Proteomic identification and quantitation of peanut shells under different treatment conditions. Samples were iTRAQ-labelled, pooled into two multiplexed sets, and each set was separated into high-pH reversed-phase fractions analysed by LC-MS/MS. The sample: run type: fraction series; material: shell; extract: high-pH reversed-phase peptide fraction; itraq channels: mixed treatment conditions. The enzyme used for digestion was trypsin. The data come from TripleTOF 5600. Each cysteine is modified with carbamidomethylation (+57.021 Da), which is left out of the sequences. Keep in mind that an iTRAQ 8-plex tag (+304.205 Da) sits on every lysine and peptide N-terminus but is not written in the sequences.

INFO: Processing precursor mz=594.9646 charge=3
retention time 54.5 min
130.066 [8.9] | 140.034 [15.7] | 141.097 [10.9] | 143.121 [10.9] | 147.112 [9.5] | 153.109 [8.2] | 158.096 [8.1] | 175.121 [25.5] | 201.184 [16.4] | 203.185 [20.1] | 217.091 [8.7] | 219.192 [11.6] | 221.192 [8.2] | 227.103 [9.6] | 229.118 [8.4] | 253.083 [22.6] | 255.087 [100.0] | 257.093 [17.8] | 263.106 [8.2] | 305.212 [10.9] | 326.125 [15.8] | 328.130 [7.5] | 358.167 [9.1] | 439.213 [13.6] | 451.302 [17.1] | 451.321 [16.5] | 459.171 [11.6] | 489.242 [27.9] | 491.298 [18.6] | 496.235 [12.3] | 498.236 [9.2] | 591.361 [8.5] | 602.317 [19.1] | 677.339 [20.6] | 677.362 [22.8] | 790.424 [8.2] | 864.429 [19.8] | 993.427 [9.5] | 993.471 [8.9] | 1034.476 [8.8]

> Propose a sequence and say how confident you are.
WEGIEDFLNAER [confident, 99%]

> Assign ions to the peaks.
y4 489.242
y1 175.121
b3 677.362
y7 864.429
b1 491.298
internal IED 358.167
y8 993.471
y1-NH3 158.096

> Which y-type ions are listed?
y1, y4, y7 and y8.

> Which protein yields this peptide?
Carboxypeptidase (Ahy_B04g070117, A0A444ZEZ9), residues 372 to 383; the same sequence is also encoded elsewhere (other genes: 1).